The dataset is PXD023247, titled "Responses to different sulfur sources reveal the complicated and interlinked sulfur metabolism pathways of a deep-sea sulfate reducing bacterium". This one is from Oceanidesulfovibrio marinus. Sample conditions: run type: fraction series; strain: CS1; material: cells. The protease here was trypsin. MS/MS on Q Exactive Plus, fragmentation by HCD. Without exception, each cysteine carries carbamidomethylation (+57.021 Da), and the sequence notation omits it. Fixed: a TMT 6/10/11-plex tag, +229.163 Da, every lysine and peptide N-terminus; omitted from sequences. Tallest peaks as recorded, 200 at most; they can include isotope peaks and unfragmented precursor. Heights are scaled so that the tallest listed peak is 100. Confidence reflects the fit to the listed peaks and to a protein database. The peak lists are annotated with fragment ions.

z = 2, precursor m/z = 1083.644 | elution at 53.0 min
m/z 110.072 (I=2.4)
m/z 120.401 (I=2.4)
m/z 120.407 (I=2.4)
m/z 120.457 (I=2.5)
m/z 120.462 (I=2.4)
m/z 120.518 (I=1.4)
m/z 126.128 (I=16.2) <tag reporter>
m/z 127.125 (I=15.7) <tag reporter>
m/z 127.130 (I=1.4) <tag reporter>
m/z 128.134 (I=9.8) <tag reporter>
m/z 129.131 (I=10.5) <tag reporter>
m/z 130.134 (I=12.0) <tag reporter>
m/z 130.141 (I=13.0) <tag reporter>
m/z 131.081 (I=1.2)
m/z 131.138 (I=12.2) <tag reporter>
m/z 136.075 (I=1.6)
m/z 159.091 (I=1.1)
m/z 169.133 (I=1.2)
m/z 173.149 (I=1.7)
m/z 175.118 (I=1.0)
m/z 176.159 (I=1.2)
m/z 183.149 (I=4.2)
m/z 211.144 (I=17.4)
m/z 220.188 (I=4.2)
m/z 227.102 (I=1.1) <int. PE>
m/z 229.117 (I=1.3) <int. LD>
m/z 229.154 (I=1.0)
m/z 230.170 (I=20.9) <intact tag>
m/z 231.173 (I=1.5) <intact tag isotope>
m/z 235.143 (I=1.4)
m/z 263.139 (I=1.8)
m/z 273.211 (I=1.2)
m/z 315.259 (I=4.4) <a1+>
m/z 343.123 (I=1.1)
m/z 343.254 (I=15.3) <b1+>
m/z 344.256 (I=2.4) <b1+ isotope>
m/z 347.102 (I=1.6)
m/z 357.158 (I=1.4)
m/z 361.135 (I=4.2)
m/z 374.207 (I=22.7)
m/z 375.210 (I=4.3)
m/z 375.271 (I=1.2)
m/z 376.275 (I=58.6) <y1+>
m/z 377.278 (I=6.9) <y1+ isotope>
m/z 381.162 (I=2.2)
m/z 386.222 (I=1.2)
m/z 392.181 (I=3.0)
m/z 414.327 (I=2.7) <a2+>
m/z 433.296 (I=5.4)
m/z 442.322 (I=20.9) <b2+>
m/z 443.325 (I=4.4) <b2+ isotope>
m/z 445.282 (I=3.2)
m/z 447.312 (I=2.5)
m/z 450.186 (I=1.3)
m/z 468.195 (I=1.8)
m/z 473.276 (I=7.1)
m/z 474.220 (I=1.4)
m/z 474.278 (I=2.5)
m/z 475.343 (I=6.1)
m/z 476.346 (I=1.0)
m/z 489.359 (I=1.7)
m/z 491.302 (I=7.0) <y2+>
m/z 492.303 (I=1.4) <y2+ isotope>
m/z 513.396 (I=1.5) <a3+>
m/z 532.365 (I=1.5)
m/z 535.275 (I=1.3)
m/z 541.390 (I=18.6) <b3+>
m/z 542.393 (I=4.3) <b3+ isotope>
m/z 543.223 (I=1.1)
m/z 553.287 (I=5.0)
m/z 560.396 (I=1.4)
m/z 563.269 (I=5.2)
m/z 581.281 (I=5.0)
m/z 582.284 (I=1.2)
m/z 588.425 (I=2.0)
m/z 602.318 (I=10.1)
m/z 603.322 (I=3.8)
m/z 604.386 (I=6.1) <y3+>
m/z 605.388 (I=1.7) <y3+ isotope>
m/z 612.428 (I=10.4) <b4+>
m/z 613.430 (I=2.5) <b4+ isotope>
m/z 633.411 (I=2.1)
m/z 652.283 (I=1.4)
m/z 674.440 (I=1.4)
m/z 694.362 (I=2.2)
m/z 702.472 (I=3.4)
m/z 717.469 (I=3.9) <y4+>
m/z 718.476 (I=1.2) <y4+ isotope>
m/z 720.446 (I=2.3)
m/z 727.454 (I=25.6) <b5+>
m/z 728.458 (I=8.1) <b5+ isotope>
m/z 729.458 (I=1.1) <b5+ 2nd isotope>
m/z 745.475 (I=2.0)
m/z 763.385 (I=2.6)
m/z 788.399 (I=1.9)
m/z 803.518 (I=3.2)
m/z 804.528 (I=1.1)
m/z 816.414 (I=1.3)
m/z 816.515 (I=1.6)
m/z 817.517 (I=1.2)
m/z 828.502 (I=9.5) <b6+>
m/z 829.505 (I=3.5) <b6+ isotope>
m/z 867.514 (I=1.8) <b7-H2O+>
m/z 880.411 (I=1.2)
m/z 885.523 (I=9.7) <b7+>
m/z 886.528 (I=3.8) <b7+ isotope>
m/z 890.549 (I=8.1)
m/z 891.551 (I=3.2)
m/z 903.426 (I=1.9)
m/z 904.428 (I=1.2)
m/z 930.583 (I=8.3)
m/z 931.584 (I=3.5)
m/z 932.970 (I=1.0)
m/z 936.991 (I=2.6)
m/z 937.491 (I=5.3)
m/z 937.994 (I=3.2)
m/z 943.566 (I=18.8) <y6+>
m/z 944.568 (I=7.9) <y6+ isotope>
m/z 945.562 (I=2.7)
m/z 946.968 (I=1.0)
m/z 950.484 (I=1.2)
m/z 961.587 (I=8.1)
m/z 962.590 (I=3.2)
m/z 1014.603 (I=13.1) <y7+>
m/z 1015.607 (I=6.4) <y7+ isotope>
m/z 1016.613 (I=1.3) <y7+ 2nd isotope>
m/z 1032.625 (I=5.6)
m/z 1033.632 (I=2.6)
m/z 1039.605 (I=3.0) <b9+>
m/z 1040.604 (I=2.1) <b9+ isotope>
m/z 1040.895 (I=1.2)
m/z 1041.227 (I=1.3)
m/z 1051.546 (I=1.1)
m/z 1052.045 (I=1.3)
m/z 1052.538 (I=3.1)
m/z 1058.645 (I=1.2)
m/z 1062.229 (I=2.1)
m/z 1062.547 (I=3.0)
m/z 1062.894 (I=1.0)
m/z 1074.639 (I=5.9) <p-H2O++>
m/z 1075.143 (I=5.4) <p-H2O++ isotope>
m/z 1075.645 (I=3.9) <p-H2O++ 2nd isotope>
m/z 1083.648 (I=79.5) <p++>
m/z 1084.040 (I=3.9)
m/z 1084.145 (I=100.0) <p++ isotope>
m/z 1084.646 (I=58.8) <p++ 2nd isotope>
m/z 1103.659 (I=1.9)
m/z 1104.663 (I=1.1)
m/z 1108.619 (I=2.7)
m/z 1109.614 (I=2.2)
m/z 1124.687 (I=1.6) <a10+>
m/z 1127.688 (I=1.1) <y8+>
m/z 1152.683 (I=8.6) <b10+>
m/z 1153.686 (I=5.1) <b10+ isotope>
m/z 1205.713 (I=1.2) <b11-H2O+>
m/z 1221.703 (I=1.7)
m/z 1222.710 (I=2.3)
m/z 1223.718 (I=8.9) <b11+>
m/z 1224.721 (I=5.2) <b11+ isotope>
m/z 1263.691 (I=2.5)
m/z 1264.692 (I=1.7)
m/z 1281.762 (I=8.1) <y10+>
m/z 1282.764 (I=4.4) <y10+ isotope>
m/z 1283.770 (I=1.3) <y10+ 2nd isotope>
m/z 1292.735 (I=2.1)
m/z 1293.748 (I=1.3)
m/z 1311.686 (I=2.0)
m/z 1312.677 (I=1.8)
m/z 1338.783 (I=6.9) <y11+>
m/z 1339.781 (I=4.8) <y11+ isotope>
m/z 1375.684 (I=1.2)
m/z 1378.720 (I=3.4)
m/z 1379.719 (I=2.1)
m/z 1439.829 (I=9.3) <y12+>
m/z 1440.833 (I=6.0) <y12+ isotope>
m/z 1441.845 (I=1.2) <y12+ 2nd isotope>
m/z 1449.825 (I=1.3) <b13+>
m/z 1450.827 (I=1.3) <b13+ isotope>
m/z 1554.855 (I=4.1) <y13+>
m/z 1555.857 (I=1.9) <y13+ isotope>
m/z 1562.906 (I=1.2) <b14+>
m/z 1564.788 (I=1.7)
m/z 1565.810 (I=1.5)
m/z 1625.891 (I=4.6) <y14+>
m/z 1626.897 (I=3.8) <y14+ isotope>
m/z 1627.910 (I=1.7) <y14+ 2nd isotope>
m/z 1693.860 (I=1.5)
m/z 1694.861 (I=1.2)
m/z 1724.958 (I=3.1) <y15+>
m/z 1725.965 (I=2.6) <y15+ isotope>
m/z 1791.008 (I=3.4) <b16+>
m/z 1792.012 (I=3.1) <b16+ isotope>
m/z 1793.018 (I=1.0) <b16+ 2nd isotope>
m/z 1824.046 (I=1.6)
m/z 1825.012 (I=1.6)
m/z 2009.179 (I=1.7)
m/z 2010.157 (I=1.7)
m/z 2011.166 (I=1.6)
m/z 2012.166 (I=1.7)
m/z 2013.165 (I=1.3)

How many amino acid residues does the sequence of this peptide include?
It has 17 residues.

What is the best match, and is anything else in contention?
1. LVVADTGPGIAPEILDK (0.99)

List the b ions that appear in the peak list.
b1, b2, b3, b4, b5, b6, b7, b9, b10, b11, b13, b14 and b16.